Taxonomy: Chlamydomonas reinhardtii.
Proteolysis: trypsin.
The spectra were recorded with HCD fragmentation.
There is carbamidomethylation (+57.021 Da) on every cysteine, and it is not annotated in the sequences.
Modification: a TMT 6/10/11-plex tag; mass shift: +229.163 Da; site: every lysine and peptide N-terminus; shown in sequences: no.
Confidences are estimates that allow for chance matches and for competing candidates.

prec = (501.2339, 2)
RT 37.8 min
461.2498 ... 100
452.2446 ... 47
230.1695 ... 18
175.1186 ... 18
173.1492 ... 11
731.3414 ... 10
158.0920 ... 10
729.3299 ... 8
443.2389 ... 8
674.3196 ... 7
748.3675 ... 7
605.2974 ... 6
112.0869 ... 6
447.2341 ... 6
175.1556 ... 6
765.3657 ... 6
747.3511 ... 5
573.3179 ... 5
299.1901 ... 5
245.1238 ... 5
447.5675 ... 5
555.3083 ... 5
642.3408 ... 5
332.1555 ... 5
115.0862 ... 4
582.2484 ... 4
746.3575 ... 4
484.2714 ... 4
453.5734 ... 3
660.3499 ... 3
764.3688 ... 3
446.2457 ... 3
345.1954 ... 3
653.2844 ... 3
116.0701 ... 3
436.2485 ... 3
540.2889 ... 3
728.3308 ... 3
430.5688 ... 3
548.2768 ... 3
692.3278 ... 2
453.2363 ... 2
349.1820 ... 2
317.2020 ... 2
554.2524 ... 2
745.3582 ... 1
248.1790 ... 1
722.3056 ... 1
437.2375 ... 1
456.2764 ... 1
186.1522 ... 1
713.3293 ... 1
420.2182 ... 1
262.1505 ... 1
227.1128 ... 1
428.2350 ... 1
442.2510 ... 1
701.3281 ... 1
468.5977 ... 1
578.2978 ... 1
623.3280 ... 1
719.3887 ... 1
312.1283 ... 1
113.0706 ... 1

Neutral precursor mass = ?
1000.453 Da [(m/z − 1.00728) × 2].

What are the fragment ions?
175.1186: y1 +R | 262.1505: y2 +S | 349.1820: y3 +S | 420.2182: y4 +A | 548.2768: y6 +GA | 605.2974: y7 +G | 582.2484: b4 | 653.2844: b5 +A | 158.0920: y1-NH3 | 245.1238: y2-NH3 | 332.1555: y3-NH3 | 484.2714: b4-H3PO4 | 555.3083: b5-H3PO4 | 642.3408: b6-H3PO4 | 722.3056: b6-H2O | 554.2524: a4 | 452.2446: precursor-H3PO4²⁺ | 112.0869: imm R-NH3 | 230.1695: cleaved tag

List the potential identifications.
S(+79.97)GGAASSR
How sure: almost certain

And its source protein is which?
BRX domain-containing protein (CHLRE_16g691050v5, A0A2K3CSJ2), residues 2663 to 2670.